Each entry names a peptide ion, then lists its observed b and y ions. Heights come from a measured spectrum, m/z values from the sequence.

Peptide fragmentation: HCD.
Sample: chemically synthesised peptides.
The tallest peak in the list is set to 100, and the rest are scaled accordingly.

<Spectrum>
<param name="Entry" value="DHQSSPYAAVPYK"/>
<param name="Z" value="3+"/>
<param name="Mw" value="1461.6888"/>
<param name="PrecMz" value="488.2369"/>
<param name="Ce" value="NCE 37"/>
<productMz>147.113 253.093 278.112 310.176 326.638 381.152 407.229 468.184 506.297 555.216 577.334 648.372 652.269 811.435 815.332 886.369</productMz>
<rel_int>18.0 36.0 1.0 25.0 3.0 24.0 100.0 11.0 10.0 28.0 8.0 17.0 3.0 4.0 5.0 2.0</rel_int>
<annotation>"y1" "b2" "b5++" "y2" "b6++" "b3" "y3" "b4" "y4" "b5" "y5" "y6" "b6" "y7" "b7" "b8"</annotation>
</Spectrum>

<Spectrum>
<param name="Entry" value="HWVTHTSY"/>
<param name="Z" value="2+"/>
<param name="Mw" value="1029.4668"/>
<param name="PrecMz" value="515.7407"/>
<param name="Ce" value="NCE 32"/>
<productMz>182.081 269.113 324.146 331.164 370.161 381.688 423.214 425.204 524.262 661.320 707.336 893.415</productMz>
<rel_int>100.0 55.0 70.0 92.0 16.0 77.0 14.0 21.0 31.0 26.0 22.0 41.0</rel_int>
<annotation>"y1" "y2" "b2" "b5++" "y3" "b6++" "b3" "b7++" "b4" "b5" "y6" "y7"</annotation>
</Spectrum>

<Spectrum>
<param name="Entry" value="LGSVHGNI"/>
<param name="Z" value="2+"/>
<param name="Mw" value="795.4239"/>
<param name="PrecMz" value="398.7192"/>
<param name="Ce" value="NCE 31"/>
<productMz>132.102 171.113 246.145 258.145 303.166 333.172 440.225 494.272 539.294 551.294 626.326 665.337 683.347</productMz>
<rel_int>15.0 29.0 2.0 5.0 3.0 2.0 93.0 8.0 11.0 6.0 22.0 31.0 100.0</rel_int>
<annotation>"y1" "b2" "y2" "b3" "y3" "b7++" "y4" "b5" "y5" "b6" "y6" "b7" "y7"</annotation>
</Spectrum>

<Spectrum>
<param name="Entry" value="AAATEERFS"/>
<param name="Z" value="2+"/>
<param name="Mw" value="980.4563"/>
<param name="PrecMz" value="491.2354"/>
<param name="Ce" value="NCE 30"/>
<productMz>106.050 143.081 214.119 253.118 315.166 334.156 365.180 384.680 409.219 420.198 438.714 538.262 667.305 729.353 768.352 839.389 876.421 910.427</productMz>
<rel_int>10.0 80.0 21.0 3.0 8.0 2.0 2.0 19.0 10.0 4.0 6.0 44.0 65.0 4.0 87.0 100.0 4.0 11.0</rel_int>
<annotation>"y1" "b2" "b3" "y2" "b4" "y5++" "b7++" "y6++" "y3" "y7++" "b8++" "y4" "y5" "b7" "y6" "y7" "b8" "y8"</annotation>
</Spectrum>

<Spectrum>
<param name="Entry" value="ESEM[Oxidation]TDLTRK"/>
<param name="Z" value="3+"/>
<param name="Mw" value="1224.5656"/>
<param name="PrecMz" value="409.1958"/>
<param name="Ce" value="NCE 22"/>
<productMz>147.113 202.634 217.082 259.176 316.690 367.214 404.262 440.731 505.253 517.346 548.769 632.373 733.420</productMz>
<rel_int>2.4 6.1 4.9 37.8 24.4 100.0 12.2 85.4 63.4 12.2 28.1 6.1 2.4</rel_int>
<annotation>"y1" "y3++" "b2" "y4++" "y5++" "y6++" "y3" "y7++" "y8++" "y4" "y9++" "y5" "y6"</annotation>
</Spectrum>

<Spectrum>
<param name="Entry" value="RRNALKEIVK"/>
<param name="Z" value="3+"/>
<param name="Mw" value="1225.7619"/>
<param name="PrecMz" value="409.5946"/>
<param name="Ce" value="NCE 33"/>
<productMz>147.113 157.108 214.130 246.181 249.648 306.190 313.210 359.265 370.238 434.759 491.301 540.835 611.374 616.403 739.469 868.511</productMz>
<rel_int>32.0 2.0 1.0 9.0 2.0 4.0 2.0 2.0 31.0 100.0 38.0 25.0 6.0 1.0 3.0 4.0</rel_int>
<annotation>"y1" "b2++" "b3++" "y2" "b4++" "b5++" "b2" "y3" "b6++" "b7++" "b8++" "b9++" "b5" "y5" "b6" "b7"</annotation>
</Spectrum>

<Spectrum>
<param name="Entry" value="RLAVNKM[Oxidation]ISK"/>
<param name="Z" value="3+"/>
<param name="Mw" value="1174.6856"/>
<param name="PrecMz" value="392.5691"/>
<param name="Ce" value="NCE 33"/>
<productMz>147.113 234.145 270.192 311.683 341.230 341.722 347.229 368.705 415.239 418.239 440.298 471.781 494.264 515.297 554.341 622.359 682.436 736.402 829.471 835.471</productMz>
<rel_int>25.0 43.0 16.0 2.0 100.0 2.0 16.0 3.0 6.0 1.0 60.0 2.0 15.0 1.0 36.0 7.0 41.0 6.0 1.0 1.0</rel_int>
<annotation>"y1" "y2" "b2" "y5++" "b3" "b6++" "y3" "y6++" "b7++" "y7++" "b4" "b8++" "y4" "b9++" "b5" "y5" "b6" "y6" "b7" "y7"</annotation>
</Spectrum>

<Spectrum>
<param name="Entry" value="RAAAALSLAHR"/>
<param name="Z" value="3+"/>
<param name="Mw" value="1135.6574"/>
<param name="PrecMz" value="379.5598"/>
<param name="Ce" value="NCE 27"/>
<productMz>156.593 175.119 192.111 248.653 292.169 299.183 312.178 321.190 348.711 370.220 383.215 441.257 496.299 554.341 583.331 641.373 696.415 754.457 825.494</productMz>
<rel_int>3.0 18.0 5.0 9.0 13.0 3.0 21.0 4.0 3.0 23.0 63.0 100.0 34.0 34.0 70.0 26.0 6.0 3.0 2.0</rel_int>
<annotation>"y2++" "y1" "y3++" "y4++" "y5++" "b3" "y2" "b7++" "y6++" "b4" "y3" "b5" "y4" "b6" "y5" "b7" "y6" "b8" "b9"</annotation>
</Spectrum>

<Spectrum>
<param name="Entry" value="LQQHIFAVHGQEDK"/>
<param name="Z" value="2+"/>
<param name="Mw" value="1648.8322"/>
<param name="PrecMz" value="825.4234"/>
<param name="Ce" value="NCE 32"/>
<productMz>147.113 242.150 262.140 370.208 391.182 507.267 519.241 566.307 576.262 620.352 630.336 640.823 694.857 704.852 713.321 752.371 767.420 768.881 812.390 838.457 883.427 937.525 1030.495 1074.584 1131.606 1143.579 1259.664 1280.638 1408.697</productMz>
<rel_int>5.0 50.0 20.0 19.0 10.0 52.0 7.0 6.0 59.0 35.0 4.0 19.0 6.0 7.0 70.0 19.0 16.0 4.0 24.0 15.0 42.0 22.0 100.0 9.0 6.0 49.0 6.0 38.0 11.0</rel_int>
<annotation>"y1" "b2" "y2" "b3" "y3" "b4" "y4" "b10++" "y5" "b5" "b11++" "y11++" "b12++" "y12++" "y6" "b13++" "b6" "y13++" "y7" "b7" "y8" "b8" "y9" "b9" "b10" "y10" "b11" "y11" "y12"</annotation>
</Spectrum>

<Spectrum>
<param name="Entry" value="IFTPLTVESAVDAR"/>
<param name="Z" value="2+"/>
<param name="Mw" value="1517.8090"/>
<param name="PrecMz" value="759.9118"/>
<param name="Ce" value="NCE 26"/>
<productMz>175.119 246.156 261.160 361.183 362.207 459.260 460.251 530.785 531.289 572.344 579.312 618.321 629.836 673.392 747.363 846.432 947.479 1060.563 1157.616 1158.641 1258.664 1405.732</productMz>
<rel_int>1.0 23.0 46.0 4.0 28.0 1.0 4.0 1.0 5.0 3.0 100.0 16.0 62.0 2.0 29.0 21.0 37.0 11.0 75.0 39.0 20.0 2.0</rel_int>
<annotation>"y1" "y2" "b2" "y3" "b3" "b4" "y4" "y10++" "y5" "b5" "y11++" "y6" "y12++" "b6" "y7" "y8" "y9" "y10" "y11" "b11" "y12" "y13"</annotation>
</Spectrum>

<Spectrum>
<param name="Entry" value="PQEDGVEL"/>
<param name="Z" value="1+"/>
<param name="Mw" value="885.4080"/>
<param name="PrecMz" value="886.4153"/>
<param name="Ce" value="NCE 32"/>
<productMz>226.119 355.161 470.188 527.210 626.278 755.321</productMz>
<rel_int>95.0 100.0 67.0 31.0 29.0 22.0</rel_int>
<annotation>"b2" "b3" "b4" "b5" "b6" "b7"</annotation>
</Spectrum>

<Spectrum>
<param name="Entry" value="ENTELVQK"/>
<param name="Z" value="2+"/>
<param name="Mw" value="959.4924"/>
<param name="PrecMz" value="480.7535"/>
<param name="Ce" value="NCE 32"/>
<productMz>147.113 244.093 275.171 345.140 374.240 487.324 616.366 717.414 831.457</productMz>
<rel_int>65.0 17.0 74.0 3.0 67.0 100.0 46.0 58.0 9.0</rel_int>
<annotation>"y1" "b2" "y2" "b3" "y3" "y4" "y5" "y6" "y7"</annotation>
</Spectrum>

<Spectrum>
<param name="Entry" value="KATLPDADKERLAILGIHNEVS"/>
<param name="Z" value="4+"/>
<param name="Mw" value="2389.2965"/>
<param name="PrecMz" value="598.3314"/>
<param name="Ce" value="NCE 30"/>
<productMz>106.050 200.139 205.118 301.187 414.271 470.596 508.291 545.986 564.993 583.332 585.263 588.992 602.688 626.351 648.374 659.685 686.388 697.388 705.391 725.904 729.402 731.062 754.741 755.368 761.933 762.425 789.952 812.415 818.475 846.986 868.452 882.984 903.528 981.536 989.024</productMz>
<rel_int>45.2 8.1 16.1 3.2 22.6 6.5 14.5 4.8 3.2 3.2 4.8 6.5 3.2 24.2 17.7 12.9 21.0 8.1 12.9 3.2 100.0 4.8 6.5 14.5 16.1 35.5 1.6 6.5 3.2 14.5 6.5 1.6 16.1 3.2 12.9</rel_int>
<annotation>"y1" "b2" "y2" "b3" "b4" "b13+++" "b14+++" "b15+++" "b16+++" "y11++" "y5" "y16+++" "b17+++" "b6" "b18+++" "y18+++" "b19+++" "b7" "b13++" "y13++" "b20+++" "y20+++" "y21+++" "y7" "b14++" "b21+++" "y14++" "b8" "b15++" "b16++" "y8" "y16++" "b17++" "y9" "y18++"</annotation>
</Spectrum>

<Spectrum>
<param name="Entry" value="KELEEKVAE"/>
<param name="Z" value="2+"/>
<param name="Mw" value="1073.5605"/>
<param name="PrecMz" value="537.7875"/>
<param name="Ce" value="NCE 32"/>
<productMz>148.060 219.098 258.145 318.166 371.229 428.742 446.261 464.261 500.271 575.304 629.314 704.346 757.409 817.430 856.477 927.515 946.473</productMz>
<rel_int>55.2 100.0 37.9 6.9 17.2 27.6 24.1 48.3 29.3 29.3 39.6 22.4 56.9 65.5 43.1 10.3 48.3</rel_int>
<annotation>"y1" "y2" "b2" "y3" "b3" "b7++" "y4" "b8++" "b4" "y5" "b5" "y6" "b6" "y7" "b7" "b8" "y8"</annotation>
</Spectrum>